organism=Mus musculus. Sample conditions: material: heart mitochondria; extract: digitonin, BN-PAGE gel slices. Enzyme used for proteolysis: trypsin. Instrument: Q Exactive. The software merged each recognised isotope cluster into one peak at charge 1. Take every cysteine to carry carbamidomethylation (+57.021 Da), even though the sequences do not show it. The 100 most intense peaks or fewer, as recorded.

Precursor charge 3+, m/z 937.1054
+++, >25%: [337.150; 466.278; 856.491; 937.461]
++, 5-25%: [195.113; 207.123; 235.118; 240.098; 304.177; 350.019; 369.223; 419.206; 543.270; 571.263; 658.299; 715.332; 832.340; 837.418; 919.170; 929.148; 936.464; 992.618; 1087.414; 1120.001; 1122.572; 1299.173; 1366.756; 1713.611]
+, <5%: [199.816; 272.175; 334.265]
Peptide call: [Gln->pyro-Glu]-QQPPHSSSQQHSETQGPEFSRPPPR
Match confidence: fairly high, 90%
Modifications: cyclisation to pyroglutamate on the N-terminus
Theoretical neutral mass: 2808.2964 Da
Mass error: -0.7 ppm
Intensity explained: 68%
Bonds covered: 8 of 24
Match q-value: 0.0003
Protein's organism: Mus musculus
Neutral mass: 2808.294 Da
Identified fragments: int. PP (195.113); int. PH-CO (207.123); int. PH (235.118); b2 (240.098); y2 (272.175); b3 (337.150); y3 (369.223); int. PPHS (419.206); y4 (466.278); a5 (543.270); b5 (571.263); b6 (658.299); y7 (856.491); y10-NH3 (1122.572)